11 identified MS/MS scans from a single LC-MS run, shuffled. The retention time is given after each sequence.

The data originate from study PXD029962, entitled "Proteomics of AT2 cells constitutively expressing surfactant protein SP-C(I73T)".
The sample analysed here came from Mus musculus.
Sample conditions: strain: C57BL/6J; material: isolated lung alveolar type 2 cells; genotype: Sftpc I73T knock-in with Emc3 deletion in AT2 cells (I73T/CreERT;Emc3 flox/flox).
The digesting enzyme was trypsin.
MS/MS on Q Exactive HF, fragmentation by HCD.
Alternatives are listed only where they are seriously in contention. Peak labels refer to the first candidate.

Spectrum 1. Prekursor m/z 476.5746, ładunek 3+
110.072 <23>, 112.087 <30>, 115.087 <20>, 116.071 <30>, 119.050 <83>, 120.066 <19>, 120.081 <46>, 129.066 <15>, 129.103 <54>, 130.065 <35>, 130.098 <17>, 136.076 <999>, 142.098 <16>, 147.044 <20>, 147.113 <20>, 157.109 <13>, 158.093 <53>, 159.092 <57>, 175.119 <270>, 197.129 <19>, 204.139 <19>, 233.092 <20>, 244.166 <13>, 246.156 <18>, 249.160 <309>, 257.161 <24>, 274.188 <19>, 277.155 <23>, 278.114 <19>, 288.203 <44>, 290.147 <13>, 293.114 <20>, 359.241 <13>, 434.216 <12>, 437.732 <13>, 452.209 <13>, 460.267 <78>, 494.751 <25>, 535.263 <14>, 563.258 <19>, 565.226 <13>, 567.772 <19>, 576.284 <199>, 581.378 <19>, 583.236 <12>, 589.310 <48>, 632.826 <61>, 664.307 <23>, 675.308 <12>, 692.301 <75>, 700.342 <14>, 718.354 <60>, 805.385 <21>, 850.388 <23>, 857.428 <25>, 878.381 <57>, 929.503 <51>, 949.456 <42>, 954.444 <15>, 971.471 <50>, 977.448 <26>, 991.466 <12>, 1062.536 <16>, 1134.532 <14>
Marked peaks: 175.119 (y1+) | 274.188 (y2+) | 460.267 (y3+) | 589.310 (y4+) | 718.354 (y5+) | 437.732 (y6++) | 494.751 (y7++) | 576.284 (y8++) | 632.826 (y9++) | 277.155 (b2+) | 157.109 (y1-H2O+) | 158.093 (y1-NH3+) | 257.161 (y2-NH3+) | 700.342 (y5-H2O+) | 857.428 (y6-NH3+) | 971.471 (y7-NH3+) | 1134.532 (y8-NH3+) | 567.772 (y8-NH3++) | 249.160 (a2+) | 278.114 (int YN) | 434.216 (int YNR) | 563.258 (int YNRE) | 112.087 (imm(R-NH3)) | 136.076 (imm(Y)) | 159.092 (imm(W))
Peptide call: YIYNREEWVR
Probability correct: 0.99
RT (min): 54.9

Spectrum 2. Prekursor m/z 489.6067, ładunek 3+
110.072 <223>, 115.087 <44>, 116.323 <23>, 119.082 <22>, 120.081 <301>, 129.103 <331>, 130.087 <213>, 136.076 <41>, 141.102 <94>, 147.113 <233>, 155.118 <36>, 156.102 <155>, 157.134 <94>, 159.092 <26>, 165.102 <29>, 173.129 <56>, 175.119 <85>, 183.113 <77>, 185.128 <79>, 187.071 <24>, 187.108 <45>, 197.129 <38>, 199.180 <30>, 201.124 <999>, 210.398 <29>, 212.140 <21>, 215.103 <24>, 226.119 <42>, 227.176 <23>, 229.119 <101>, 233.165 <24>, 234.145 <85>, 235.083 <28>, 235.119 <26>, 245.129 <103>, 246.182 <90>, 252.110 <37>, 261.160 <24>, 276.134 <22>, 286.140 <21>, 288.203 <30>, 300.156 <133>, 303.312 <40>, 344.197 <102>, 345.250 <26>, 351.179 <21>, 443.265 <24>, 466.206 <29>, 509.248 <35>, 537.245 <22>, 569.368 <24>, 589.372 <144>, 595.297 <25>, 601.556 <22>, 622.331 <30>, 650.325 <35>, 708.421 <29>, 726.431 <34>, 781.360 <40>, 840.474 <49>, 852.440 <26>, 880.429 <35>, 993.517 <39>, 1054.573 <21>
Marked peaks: 147.113 (y1+) | 246.182 (y2+) | 345.250 (y3+) | 173.129 (y3++) | 589.372 (y5+) | 726.431 (y6+) | 840.474 (y7+) | 1054.573 (y9+) | 229.119 (b2+) | 129.103 (y1-H2O+) | 130.087 (y1-NH3+) | 201.124 (a2+) | 157.134 (int LA-CO) | 185.128 (int LA) | 187.071 (int AD) | 187.108 (int DV-CO) | 199.180 (int IL-CO) | 215.103 (int DV) | 227.176 (int IL) | 235.119 (int HP) | 245.129 (int PF) | 252.110 (int NH) | 286.140 (int ADV) | 300.156 (int LAD) | 344.197 (int PFV) | 351.179 (int VNH) | 443.265 (int PFVV) | 466.206 (int DVNH) | 110.072 (imm(H)) | 120.081 (imm(F))
Peptide call: DILADVNHPFVVK
Probability correct: 0.98
RT (min): 101.0

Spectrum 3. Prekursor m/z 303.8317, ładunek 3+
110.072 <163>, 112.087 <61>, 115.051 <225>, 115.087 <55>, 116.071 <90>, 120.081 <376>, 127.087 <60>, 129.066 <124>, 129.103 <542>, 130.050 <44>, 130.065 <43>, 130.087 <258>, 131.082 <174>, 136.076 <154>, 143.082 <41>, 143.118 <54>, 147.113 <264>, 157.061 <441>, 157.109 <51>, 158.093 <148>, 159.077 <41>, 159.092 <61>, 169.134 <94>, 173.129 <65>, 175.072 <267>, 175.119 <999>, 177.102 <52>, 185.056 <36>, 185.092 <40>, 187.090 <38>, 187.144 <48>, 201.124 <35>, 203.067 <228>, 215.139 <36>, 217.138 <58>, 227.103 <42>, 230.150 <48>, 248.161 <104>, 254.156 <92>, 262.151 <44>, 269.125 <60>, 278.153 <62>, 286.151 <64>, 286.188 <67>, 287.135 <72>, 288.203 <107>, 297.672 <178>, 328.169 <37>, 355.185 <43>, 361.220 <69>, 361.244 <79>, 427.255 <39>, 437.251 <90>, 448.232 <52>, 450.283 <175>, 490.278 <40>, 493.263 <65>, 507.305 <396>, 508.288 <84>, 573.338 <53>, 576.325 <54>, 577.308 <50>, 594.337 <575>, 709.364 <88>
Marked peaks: 175.119 (y1+) | 450.283 (y3+) | 507.305 (y4+) | 254.156 (y4++) | 594.337 (y5+) | 297.672 (y5++) | 709.364 (y6+) | 355.185 (y6++) | 201.124 (b2+) | 157.109 (y1-H2O+) | 158.093 (y1-NH3+) | 286.188 (y2-NH3+) | 490.278 (y4-NH3+) | 576.325 (y5-H2O+) | 577.308 (y5-NH3+) | 173.129 (a2+) | 175.072 (int SD-CO) | 185.056 (int SD-H2O) | 203.067 (int SD) | 112.087 (imm(R-NH3)) | 120.081 (imm(F))
Peptide call: LSDSGFKR
Probability correct: 0.99
RT (min): 14.7

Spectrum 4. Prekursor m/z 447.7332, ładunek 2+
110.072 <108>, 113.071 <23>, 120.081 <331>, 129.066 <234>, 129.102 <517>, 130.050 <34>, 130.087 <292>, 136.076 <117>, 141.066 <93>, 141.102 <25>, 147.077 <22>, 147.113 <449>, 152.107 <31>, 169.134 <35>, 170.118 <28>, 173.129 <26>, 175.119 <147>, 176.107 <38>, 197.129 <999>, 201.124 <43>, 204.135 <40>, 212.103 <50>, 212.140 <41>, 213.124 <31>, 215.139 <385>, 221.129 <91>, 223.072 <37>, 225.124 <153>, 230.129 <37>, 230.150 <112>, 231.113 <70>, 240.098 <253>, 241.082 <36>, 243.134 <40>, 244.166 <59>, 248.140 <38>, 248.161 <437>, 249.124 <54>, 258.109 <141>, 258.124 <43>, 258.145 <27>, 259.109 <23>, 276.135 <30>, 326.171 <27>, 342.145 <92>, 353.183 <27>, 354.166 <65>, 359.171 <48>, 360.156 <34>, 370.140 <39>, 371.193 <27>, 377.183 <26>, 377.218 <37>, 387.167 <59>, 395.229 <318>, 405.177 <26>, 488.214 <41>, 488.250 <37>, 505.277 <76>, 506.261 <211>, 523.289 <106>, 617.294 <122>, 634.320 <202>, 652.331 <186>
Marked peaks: 147.113 (y1+) | 248.161 (y2+) | 395.229 (y3+) | 523.289 (y4+) | 652.331 (y5+) | 243.134 (b2+) | 129.102 (y1-H2O+) | 130.087 (y1-NH3+) | 230.150 (y2-H2O+) | 377.218 (y3-H2O+) | 505.277 (y4-H2O+) | 506.261 (y4-NH3+) | 634.320 (y5-H2O+) | 225.124 (b2-H2O+) | 354.166 (b3-H2O+) | 215.139 (a2+) | 221.129 (int FT-CO) | 231.113 (int FT-H2O) | 240.098 (int EQ-H2O) | 248.140 (int QF-CO) | 249.124 (int FT) | 258.109 (int EQ) | 276.135 (int QF) | 353.183 (int LEQ-H2O) | 359.171 (int QFT-H2O) | 371.193 (int LEQ) | 377.183 (int QFT) | 387.167 (int EQF-H2O) | 405.177 (int EQF) | 120.081 (imm(F))
Peptide call: ELEQFTK
Probability correct: 0.99
RT (min): 31.2

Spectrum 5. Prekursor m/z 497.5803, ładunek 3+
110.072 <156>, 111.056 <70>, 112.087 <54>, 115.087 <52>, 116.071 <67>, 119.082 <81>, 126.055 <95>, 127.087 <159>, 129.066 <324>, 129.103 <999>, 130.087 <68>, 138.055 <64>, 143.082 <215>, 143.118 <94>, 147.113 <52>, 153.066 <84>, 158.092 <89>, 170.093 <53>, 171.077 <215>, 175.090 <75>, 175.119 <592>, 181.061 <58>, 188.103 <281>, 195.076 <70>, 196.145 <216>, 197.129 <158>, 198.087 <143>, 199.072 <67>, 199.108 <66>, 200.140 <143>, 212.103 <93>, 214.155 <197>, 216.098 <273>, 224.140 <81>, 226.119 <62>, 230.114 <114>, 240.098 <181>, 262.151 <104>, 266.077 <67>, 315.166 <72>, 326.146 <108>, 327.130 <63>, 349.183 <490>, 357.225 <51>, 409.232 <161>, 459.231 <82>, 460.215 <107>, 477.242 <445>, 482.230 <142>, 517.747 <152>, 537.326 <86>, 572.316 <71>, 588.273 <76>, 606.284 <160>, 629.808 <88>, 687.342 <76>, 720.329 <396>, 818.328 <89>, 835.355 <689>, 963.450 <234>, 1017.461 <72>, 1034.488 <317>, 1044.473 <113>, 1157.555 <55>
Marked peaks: 175.119 (y1+) | 262.151 (y2+) | 349.183 (y3+) | 477.242 (y4+) | 606.284 (y5+) | 720.329 (y6+) | 835.355 (y7+) | 963.450 (y8+) | 482.230 (y8++) | 1034.488 (y9+) | 517.747 (y9++) | 216.098 (b2+) | 158.092 (y1-NH3+) | 459.231 (y4-H2O+) | 460.215 (y4-NH3+) | 588.273 (y5-H2O+) | 818.328 (y7-NH3+) | 1017.461 (y9-NH3+) | 629.808 (y11-NH3++) | 198.087 (b2-H2O+) | 199.072 (b2-NH3+) | 326.146 (b3-H2O+) | 327.130 (b3-NH3+) | 188.103 (a2+) | 200.140 (int AK) | 212.103 (int TQ-H2O) | 230.114 (int TQ) | 315.166 (int AKD) | 112.087 (imm(R-NH3))
Peptide call: NTQIAKDNEQSSR
Probability correct: 0.99
RT (min): 8.0

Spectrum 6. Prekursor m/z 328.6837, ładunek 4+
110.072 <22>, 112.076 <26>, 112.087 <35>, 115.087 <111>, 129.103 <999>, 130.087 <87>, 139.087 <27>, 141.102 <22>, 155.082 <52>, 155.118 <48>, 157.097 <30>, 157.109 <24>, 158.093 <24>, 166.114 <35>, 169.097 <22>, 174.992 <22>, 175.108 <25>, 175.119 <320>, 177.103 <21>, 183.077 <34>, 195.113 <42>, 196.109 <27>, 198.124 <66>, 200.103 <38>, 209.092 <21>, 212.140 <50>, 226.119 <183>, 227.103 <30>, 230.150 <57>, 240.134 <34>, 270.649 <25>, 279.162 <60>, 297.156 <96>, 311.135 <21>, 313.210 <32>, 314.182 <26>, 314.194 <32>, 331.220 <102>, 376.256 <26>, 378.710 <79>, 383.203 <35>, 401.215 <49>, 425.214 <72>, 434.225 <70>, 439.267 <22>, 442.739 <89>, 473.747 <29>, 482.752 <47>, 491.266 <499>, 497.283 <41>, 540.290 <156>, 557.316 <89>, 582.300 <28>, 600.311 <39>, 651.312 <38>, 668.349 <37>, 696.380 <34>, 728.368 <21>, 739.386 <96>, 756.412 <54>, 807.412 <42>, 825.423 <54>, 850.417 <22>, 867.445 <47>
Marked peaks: 175.119 (y1+) | 331.220 (y2+) | 166.114 (y2++) | 557.316 (y4+) | 279.162 (y4++) | 756.412 (y6+) | 378.710 (y6++) | 442.739 (y7++) | 491.266 (y8++) | 157.109 (y1-H2O+) | 158.093 (y1-NH3+) | 313.210 (y2-H2O+) | 314.194 (y2-NH3+) | 540.290 (y4-NH3+) | 270.649 (y4-NH3++) | 668.349 (y5-NH3+) | 739.386 (y6-NH3+) | 867.445 (y7-NH3+) | 434.225 (y7-NH3++) | 482.752 (y8-NH3++) | 157.097 (b3-H2O++) | 175.108 (a2+) | 198.124 (int PQ-CO) | 200.103 (int QA) | 209.092 (int PE-H2O) | 212.140 (int TK-H2O) | 226.119 (int PQ) | 227.103 (int PE) | 230.150 (int TK) | 297.156 (int PQA) | 383.203 (int PER) | 425.214 (int PQAQ) | 651.312 (int PQAQPE) | 112.087 (imm(R-NH3))
Peptide call: TTKPQAQPERR
Probability correct: 0.99
RT (min): 5.1

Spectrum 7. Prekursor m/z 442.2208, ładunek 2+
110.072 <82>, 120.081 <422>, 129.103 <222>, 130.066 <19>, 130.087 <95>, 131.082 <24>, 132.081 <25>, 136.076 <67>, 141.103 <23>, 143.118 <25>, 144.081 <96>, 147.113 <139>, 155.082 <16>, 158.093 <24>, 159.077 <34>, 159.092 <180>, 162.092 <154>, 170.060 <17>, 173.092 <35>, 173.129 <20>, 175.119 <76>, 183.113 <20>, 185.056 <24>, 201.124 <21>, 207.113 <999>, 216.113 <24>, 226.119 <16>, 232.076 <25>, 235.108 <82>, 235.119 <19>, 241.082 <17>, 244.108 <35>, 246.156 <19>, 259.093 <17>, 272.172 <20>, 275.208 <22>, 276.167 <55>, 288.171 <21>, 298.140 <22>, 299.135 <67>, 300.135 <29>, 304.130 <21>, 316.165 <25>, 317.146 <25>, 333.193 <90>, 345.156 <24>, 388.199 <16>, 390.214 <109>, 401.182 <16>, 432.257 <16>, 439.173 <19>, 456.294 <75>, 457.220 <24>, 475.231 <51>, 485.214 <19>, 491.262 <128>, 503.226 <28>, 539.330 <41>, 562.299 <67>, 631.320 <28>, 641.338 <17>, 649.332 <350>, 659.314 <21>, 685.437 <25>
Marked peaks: 147.113 (y1+) | 333.193 (y2+) | 390.214 (y3+) | 491.262 (y4+) | 562.299 (y5+) | 649.332 (y6+) | 235.108 (b2+) | 129.103 (y1-H2O+) | 130.087 (y1-NH3+) | 316.165 (y2-NH3+) | 631.320 (y6-H2O+) | 304.130 (b3-H2O+) | 207.113 (a2+) | 131.082 (int SA-CO) | 155.082 (int AT-H2O) | 159.077 (int SA) | 173.092 (int AT) | 216.113 (int GW-CO) | 244.108 (int GW) | 317.146 (int SATG) | 345.156 (int TGW) | 120.081 (imm(F)) | 159.092 (imm(W))
Peptide call: SFSATGWK
Probability correct: 0.99
RT (min): 49.4

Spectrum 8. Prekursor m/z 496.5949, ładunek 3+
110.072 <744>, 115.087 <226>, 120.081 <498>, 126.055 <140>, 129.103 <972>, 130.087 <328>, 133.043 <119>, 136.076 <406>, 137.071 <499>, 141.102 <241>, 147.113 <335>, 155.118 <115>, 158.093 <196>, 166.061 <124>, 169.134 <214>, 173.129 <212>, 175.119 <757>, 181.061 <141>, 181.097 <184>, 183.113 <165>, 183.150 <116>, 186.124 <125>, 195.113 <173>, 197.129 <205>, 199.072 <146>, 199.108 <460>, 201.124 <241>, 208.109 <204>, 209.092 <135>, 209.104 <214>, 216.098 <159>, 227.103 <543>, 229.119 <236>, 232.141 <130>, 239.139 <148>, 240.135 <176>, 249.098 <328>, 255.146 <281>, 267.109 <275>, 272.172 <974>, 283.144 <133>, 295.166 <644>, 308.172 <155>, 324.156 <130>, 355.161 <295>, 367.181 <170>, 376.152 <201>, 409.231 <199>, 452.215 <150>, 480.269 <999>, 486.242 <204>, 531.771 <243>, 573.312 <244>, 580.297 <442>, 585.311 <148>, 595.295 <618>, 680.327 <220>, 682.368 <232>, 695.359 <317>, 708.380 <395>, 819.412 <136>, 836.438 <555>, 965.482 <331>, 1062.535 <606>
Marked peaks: 175.119 (y1+) | 272.172 (y2+) | 409.231 (y3+) | 480.269 (y4+) | 595.295 (y5+) | 708.380 (y6+) | 836.438 (y7+) | 965.482 (y8+) | 1062.535 (y9+) | 531.771 (y9++) | 580.297 (y10++) | 201.124 (b2+) | 158.093 (y1-NH3+) | 255.146 (y2-NH3+) | 819.412 (y7-NH3+) | 183.113 (b2-H2O+) | 173.129 (a2+) | 195.113 (int PP) | 199.108 (int PE-CO) | 209.092 (int PE-H2O) | 209.104 (int AH) | 216.098 (int SQ) | 227.103 (int PE) | 229.119 (int LD) | 324.156 (int PPE) | 355.161 (int PEQ) | 452.215 (int QPPE) | 680.327 (int PPEQLD) | 110.072 (imm(H))
Peptide call: LSQPPEQLDAHPR
Probability correct: 0.99
RT (min): 29.9

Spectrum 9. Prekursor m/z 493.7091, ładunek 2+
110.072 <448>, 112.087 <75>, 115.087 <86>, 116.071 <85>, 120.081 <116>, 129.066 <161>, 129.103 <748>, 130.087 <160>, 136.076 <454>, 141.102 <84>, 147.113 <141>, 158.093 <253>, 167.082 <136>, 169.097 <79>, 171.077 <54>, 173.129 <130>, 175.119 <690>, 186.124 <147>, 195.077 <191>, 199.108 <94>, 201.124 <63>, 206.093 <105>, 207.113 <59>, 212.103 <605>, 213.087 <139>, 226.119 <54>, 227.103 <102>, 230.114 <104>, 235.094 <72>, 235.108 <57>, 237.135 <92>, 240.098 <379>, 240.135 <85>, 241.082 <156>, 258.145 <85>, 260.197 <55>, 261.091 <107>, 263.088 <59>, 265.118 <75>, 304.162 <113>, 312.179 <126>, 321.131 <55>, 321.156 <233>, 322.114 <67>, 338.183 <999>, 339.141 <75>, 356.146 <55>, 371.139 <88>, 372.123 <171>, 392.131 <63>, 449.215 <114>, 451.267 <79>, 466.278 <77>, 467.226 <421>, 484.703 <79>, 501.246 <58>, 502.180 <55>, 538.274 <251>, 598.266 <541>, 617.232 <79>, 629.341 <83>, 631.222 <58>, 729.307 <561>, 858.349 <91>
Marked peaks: 175.119 (y1+) | 338.183 (y2+) | 467.226 (y3+) | 598.266 (y4+) | 729.307 (y5+) | 858.349 (y6+) | 158.093 (y1-NH3+) | 321.156 (y2-NH3+) | 449.215 (y3-H2O+) | 240.098 (b2-H2O+) | 241.082 (b2-NH3+) | 371.139 (b3-H2O+) | 372.123 (b3-NH3+) | 502.180 (b4-H2O+) | 631.222 (b5-H2O+) | 230.114 (a2+) | 484.703 (parent-H2O++) | 235.094 (int MM-CO) | 261.091 (int EM) | 263.088 (int MM) | 392.131 (int EMM) | 112.087 (imm(R-NH3)) | 136.076 (imm(Y))
Peptide call: QEMMEYR
Probability correct: 0.99
RT (min): 27.7

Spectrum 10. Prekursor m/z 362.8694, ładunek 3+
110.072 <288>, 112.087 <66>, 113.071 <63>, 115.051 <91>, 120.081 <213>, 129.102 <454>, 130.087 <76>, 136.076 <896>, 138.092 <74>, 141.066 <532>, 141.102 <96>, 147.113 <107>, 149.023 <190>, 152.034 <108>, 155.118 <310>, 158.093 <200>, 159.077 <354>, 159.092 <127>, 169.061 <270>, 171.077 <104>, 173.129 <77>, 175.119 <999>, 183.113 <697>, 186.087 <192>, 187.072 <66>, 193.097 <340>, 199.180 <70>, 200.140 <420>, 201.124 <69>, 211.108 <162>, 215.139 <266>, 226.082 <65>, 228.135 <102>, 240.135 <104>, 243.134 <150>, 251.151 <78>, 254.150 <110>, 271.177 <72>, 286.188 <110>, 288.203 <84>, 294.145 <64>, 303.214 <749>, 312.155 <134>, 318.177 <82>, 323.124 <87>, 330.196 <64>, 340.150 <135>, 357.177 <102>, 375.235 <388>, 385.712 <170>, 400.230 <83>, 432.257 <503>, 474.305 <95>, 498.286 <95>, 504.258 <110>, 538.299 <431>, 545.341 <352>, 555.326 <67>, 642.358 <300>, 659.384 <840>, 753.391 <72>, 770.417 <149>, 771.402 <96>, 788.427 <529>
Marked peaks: 175.119 (y1+) | 303.214 (y2+) | 432.257 (y3+) | 545.341 (y4+) | 659.384 (y5+) | 330.196 (y5++) | 788.427 (y6+) | 186.087 (b2+) | 286.188 (y2-NH3+) | 642.358 (y5-NH3+) | 770.417 (y6-H2O+) | 771.402 (y6-NH3+) | 385.712 (y6-H2O++) | 169.061 (b2-NH3+) | 158.093 (a2+) | 271.177 (a3+) | 357.177 (int NLE) | 112.087 (imm(R-NH3))
Peptide call: ANLENLEKR
Probability correct: 0.99
RT (min): 23.5

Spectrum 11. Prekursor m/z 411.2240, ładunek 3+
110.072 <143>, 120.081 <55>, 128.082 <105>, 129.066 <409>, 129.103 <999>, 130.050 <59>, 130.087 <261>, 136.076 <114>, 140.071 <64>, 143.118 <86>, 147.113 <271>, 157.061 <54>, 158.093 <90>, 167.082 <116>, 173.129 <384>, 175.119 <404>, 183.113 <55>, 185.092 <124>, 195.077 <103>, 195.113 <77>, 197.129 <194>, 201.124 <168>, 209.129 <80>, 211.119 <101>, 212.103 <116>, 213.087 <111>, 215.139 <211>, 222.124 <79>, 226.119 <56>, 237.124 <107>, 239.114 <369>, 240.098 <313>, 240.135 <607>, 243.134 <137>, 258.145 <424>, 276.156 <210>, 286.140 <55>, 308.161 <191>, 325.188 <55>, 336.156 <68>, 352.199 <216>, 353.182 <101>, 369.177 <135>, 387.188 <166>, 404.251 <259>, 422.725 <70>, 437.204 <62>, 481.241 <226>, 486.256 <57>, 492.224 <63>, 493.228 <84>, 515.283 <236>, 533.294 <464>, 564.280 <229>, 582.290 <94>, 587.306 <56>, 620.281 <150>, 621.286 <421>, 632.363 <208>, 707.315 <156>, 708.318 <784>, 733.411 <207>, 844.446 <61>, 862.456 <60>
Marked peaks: 147.113 (y1+) | 276.156 (y2+) | 404.251 (y3+) | 533.294 (y4+) | 632.363 (y5+) | 733.411 (y6+) | 862.456 (y7+) | 129.103 (y1-H2O+) | 130.087 (y1-NH3+) | 258.145 (y2-H2O+) | 515.283 (y4-H2O+) | 844.446 (y7-H2O+) | 422.725 (y7-H2O++) | 239.114 (b2-H2O+) | 240.098 (b2-NH3+) | 352.199 (b3-H2O+) | 353.182 (b3-NH3+) | 481.241 (b4-H2O+) | 582.290 (b5-H2O+) | 369.177 (int EKE-H2O) | 387.188 (int EKE) | 486.256 (int VEKE)
Peptide call: QQLETVEKEK
Probability correct: 0.99
RT (min): 13.3